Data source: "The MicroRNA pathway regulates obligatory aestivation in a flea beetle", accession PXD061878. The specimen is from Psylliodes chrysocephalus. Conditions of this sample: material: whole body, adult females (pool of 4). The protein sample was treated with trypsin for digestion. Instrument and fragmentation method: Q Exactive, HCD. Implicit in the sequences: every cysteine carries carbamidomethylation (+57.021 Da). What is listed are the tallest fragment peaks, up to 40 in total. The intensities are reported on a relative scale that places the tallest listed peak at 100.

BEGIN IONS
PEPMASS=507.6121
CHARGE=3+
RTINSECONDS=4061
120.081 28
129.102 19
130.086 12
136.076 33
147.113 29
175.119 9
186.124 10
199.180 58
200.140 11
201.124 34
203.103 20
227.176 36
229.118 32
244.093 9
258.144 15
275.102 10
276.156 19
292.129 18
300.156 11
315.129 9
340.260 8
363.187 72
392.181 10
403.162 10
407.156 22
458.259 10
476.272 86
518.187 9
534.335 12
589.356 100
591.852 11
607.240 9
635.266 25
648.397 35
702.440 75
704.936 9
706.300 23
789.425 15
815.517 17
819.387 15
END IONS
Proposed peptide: VEYQDALLLLSEK - confident, 99%
Formula: C69H113N15O23
Mass error: +0.7 ppm
Backbone bonds with an ion: 10 of 12
Source protein: Heat shock protein 60 (PSYICH_LOCUS5793, A0A9P0CME0)
Protein positions: 237-249
Organism: Psylliodes chrysocephalus
Order not shown by the fragments: V1-E2, Q4-D5
Peak identities:
y1	147.113
y2	276.156
y3	363.187
y4	476.272
y5	589.356
y6	702.440
y7	815.517
b2	229.118
b3	392.181
b5	635.266
b6	706.300
b7	819.387
y1-H2O	129.102
y1-NH3	130.086
y2-H2O	258.144
y4-H2O	458.259
a2	201.124
int. LL-CO	199.180
int. LL	227.176
int. QD	244.093
int. YQ	292.129
int. DAL	300.156
int. QDA	315.129
int. LLL	340.260
int. YQD	407.156
immonium Y	136.076